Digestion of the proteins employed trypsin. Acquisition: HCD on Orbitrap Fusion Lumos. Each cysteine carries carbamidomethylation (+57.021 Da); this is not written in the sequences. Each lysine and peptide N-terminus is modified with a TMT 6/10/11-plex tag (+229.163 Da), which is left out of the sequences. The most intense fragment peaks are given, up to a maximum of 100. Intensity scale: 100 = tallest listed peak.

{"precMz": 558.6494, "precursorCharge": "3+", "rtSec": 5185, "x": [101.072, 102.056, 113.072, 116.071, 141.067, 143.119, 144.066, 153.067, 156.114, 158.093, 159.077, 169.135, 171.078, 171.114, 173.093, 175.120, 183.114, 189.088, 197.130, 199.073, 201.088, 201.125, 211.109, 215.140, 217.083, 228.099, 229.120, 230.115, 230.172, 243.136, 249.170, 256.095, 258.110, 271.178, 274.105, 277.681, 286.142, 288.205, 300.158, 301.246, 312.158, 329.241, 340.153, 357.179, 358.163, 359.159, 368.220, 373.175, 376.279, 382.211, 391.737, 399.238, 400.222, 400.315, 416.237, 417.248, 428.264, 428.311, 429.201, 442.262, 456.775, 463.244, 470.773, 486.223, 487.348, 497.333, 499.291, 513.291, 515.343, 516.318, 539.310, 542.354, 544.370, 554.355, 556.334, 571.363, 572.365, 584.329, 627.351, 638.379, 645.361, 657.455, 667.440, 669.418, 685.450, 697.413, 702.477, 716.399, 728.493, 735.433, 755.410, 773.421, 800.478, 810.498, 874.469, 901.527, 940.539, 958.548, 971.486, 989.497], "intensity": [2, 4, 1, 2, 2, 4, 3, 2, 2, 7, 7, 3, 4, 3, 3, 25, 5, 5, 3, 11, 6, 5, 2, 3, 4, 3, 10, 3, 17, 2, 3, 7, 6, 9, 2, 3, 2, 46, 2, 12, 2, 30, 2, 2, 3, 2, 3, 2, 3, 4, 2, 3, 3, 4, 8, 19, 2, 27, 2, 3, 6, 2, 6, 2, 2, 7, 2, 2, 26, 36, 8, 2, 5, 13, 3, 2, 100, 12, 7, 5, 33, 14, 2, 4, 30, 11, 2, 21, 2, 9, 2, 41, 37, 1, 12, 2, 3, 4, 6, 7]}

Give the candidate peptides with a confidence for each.
VVSGLDTGAEVEIR, 0.99

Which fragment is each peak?
imm E: 102.06
internal-TG-H2O: 141.07
internal-GL-CO: 143.12
y1-NH3+: 158.09
internal-TG: 159.08
internal-GL: 171.11
internal-AE-CO: 173.09
y1+: 175.12
internal-DT-CO: 189.09
internal-DT-H2O: 199.07
internal-AE: 201.09
internal-LD-CO: 201.13
internal-EI-CO: 215.14
internal-DT: 217.08
internal-LD: 229.12
internal-TGA: 230.12
intact tag: 230.17
internal-EI: 243.14
internal-DTG-H2O: 256.10
internal-GAE: 258.11
y2-NH3+: 271.18
internal-DTG: 274.11
internal-GLD: 286.14
y2+: 288.21
internal-AEV: 300.16
a1+: 301.25
b1+: 329.24
internal-EVE-H2O: 340.15
internal-GAEV: 357.18
internal-EVE: 358.16
internal-TGAE: 359.16
internal-SGLD: 373.18
y3-H2O+: 399.24
y3-NH3+: 400.22
a2+: 400.32
y3+: 417.25
b2+: 428.31
internal-AEVE: 429.20
a3+: 487.35
b3-H2O+: 497.33
y4-NH3+: 499.29
b3+: 515.34
y4+: 516.32
a4+: 544.37
b4-H2O+: 554.36
b4+: 572.37
y5-H2O+: 627.35
y5+: 645.36
a5+: 657.46
b5-H2O+: 667.44
b5+: 685.45
y6+: 716.40
y7-H2O+: 755.41
y7+: 773.42
b6+: 800.48
y8+: 874.47
b7+: 901.53
b8-H2O+: 940.54
b8+: 958.55
y9-H2O+: 971.49
y9+: 989.50

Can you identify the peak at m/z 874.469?
The annotation at m/z 874.469 is y8+, which stands for the last 8 residues (TGAEVEIR), charge 1+.

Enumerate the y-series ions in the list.
y1, y2, y3, y4, y5, y6, y7, y8 and y9.